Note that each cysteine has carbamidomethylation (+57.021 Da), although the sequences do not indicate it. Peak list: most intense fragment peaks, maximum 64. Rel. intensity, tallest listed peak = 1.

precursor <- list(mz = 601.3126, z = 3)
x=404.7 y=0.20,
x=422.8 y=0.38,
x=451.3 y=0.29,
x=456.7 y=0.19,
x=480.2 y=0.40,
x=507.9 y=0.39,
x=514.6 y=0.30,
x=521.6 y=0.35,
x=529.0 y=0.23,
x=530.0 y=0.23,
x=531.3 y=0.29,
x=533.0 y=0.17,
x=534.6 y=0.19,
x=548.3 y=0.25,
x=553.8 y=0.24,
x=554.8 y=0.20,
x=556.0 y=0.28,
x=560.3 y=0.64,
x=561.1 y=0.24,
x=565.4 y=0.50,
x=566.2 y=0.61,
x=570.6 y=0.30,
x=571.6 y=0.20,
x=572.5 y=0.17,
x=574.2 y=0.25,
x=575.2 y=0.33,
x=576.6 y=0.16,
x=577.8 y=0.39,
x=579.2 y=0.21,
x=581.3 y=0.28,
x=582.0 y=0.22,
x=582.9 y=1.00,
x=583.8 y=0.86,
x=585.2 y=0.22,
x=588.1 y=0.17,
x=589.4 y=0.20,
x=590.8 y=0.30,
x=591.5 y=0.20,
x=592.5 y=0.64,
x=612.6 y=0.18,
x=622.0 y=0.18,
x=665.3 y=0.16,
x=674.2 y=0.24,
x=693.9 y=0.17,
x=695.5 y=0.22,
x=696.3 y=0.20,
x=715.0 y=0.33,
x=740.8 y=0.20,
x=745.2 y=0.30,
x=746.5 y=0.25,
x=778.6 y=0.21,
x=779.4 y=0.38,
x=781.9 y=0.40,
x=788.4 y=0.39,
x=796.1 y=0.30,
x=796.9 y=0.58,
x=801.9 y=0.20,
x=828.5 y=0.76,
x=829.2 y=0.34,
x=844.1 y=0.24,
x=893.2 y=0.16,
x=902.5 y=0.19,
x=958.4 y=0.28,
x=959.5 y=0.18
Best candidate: RDELCAVGLDLWQVK
Confidence in the match: 99%
Runners-up: none
Mods: only the fixed ones; Molecular formula: C79H128N22O24S; Theoretical neutral mass: 1800.9193 Da; Error: -1.8 ppm; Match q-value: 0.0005; Observed mass: 1800.916 Da; Residues whose order the peaks leave open: R1-C5, G8-L9, D10-L11, Q13-V14
Peak annotations: b7^2+ = 422.8, b8^2+ or y7^2+ = 451.3, y8^2+ = 480.2, b9^2+ = 507.9, y4 = 560.3, y4 M+1 = 561.1, b11^2+ = 622.0, b5 = 674.2, b12^2+ = 715.0, b6 = 745.2, y6 = 788.4, b14^2+ = 828.5, y8 = 958.4, y8 M+1 = 959.5

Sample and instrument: The sample was taken from Pieris rapae rapae. Experimental condition: health: wild-caught adult male. enzyme=trypsin. Run on Orbitrap Fusion Lumos, fragmented with CID. MS2 resolution: low (0.5 m/z tolerance).